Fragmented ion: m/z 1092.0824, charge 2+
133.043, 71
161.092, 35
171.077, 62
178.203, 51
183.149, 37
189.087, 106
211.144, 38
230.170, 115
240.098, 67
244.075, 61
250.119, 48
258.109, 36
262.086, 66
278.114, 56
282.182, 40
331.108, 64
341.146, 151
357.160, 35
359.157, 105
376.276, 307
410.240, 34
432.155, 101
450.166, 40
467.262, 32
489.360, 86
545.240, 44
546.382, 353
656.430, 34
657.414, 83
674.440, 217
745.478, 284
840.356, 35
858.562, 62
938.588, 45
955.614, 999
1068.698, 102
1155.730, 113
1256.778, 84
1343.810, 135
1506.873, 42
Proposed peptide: STC[Carbamidomethyl]TINYSTSLPLAQGIK[TMT6plex] - 99%
Error: -0.2 ppm; Intensity explained: 90%; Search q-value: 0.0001; Protein: Alpha-aminoadipic semialdehyde dehydrogenase (Aldh7a1, Q9DBF1); Protein positions: 520-537; Observed mass: 2182.150 Da; Order not shown by the fragments: S1-T2, C3-T4, I5-N6
Assigned peaks: 376.276: y1 | 489.360: y2 | 546.382: y3 | 674.440: y4 | 745.478: y5 | 858.562: y6 | 955.614: y7 | 1068.698: y8 | 1155.730: y9 | 1256.778: y10 | 1343.810: y11 | 1506.873: y12 | 189.087: b2 | 450.166: b4 | 840.356: b7 | 656.430: y4-H2O | 657.414: y4-NH3 | 938.588: y7-NH3 | 171.077: b2-H2O | 331.108: b3-H2O | 432.155: b4-H2O | 545.240: b5-H2O | 161.092: a2 | 183.149: internal-LP-CO | 211.144: internal-LP | 244.075: internal-TC[Carbamidomethyl]-H2O | 250.119: internal-NY-CO | 262.086: internal-TC[Carbamidomethyl] | 278.114: internal-NY | 282.182: internal-PLA | 410.240: internal-PLAQ | 467.262: internal-PLAQG | 133.043: Imm-C(cam) | 230.170: whole tag

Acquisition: In terms of species, the sample is from Mus musculus. Conditions of this sample: run type: fraction series; material: liver; genotype: Hlcs floxed; time: 24 h fasted; tmt mix: eGFP-injected control and iCre-injected Hlcs liver knockout; fraction: 4. Digestion: trypsin. Instrument = Orbitrap Fusion Lumos; fragmentation = HCD.